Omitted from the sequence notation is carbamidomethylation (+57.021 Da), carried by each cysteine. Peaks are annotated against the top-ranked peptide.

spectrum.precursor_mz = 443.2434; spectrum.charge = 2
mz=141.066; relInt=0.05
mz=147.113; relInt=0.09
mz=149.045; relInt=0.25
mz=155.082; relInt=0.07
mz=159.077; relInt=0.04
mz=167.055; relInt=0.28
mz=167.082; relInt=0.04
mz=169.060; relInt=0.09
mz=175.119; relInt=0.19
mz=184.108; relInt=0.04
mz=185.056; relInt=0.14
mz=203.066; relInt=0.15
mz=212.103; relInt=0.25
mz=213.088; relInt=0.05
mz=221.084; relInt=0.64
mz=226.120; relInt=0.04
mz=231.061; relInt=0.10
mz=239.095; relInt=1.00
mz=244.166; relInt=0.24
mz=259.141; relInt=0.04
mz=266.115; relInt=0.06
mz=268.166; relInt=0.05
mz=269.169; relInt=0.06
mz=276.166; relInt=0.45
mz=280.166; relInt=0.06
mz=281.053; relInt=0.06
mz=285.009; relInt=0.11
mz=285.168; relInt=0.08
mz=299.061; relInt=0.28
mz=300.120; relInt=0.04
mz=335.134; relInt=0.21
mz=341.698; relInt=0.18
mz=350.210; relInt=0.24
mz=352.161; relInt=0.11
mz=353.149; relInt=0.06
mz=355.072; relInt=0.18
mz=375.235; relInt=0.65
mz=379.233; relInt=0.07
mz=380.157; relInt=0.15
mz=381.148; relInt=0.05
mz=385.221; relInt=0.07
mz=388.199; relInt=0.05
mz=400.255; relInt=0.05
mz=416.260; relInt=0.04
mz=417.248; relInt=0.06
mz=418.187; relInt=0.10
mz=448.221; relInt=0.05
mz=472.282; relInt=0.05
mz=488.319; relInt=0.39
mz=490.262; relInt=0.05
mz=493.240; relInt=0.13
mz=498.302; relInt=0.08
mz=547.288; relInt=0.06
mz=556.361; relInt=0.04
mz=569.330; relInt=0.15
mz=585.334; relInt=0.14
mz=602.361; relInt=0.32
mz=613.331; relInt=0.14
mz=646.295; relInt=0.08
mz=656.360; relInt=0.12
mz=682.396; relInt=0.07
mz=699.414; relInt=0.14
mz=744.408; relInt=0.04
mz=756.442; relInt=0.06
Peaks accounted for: 175.119 y1 +R; 276.166 y2 +T; 375.235 y3 +V; 488.319 y4 +L; 602.361 y5 +N; 699.414 y6 +P; 350.210 y6++; 756.442 y7 +G; 259.141 y2-NH3; 585.334 y5-NH3; 341.698 y6-NH3++; 169.060 b2-H2O; 266.115 b3-H2O; 380.157 b4-H2O; 493.240 b5-H2O; 159.077 a2
Candidate peptides:
1) EGPNLVTR | 0.99
Intensity explained: 35%
Bonds covered: 7 of 7
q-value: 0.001
From protein: Albumin (Alb, P07724)
Position in protein: 595-602
Organism: Mus musculus
Observed mass: 884.472 Da
Specificity: one end was not made by the enzyme
Order not fixed by the main ion series: none

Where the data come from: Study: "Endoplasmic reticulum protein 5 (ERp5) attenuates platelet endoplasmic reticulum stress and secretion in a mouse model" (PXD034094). The sample originates from Mus musculus. Experimental condition: genotype: wild type; material: platelet releasate; treatment: thrombin 0.5 U/ml; time: 5 min; sex: male. Proteins were subjected to digestion with trypsin. Instrument = Q Exactive HF; fragmentation = HCD.